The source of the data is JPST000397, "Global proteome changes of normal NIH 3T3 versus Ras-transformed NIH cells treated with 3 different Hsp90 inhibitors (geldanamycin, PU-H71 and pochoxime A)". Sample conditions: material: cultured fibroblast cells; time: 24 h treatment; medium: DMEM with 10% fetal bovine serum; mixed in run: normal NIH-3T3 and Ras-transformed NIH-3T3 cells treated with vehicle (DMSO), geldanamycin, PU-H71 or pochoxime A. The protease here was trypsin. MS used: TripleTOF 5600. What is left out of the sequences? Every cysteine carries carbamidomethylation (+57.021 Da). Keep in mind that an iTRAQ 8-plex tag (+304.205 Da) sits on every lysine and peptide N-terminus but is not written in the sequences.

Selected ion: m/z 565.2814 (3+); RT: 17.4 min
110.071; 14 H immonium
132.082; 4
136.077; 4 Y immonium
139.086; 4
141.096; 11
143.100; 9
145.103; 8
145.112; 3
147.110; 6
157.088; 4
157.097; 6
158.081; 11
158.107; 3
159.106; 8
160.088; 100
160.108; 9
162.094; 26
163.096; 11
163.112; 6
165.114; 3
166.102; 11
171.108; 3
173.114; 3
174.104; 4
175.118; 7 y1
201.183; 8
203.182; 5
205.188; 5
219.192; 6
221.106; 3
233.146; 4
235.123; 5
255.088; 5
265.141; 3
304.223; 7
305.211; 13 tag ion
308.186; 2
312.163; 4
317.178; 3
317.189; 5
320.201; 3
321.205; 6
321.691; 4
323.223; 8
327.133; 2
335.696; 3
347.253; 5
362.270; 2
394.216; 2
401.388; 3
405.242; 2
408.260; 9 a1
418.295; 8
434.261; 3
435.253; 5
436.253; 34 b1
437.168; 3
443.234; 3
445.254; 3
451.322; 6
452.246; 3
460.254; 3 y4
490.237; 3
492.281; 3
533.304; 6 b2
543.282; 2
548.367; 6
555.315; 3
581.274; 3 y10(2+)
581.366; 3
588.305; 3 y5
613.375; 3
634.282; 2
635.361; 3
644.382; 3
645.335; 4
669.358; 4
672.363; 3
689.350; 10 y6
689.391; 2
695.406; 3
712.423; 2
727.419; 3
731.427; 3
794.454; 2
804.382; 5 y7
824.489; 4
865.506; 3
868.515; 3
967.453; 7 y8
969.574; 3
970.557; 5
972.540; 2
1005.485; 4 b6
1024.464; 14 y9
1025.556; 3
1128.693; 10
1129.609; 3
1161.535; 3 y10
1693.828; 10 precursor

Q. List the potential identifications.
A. MPHGYDTQVGER
Confidence in the match: 99%

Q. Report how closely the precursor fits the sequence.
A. The error is +1.6 ppm relative to the theoretical m/z of 565.2805.

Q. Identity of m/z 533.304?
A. m/z 533.304 is due to b2, that is, the first 2 residues (MP), charge 1+.

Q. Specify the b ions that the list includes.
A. b1, b2 and b6.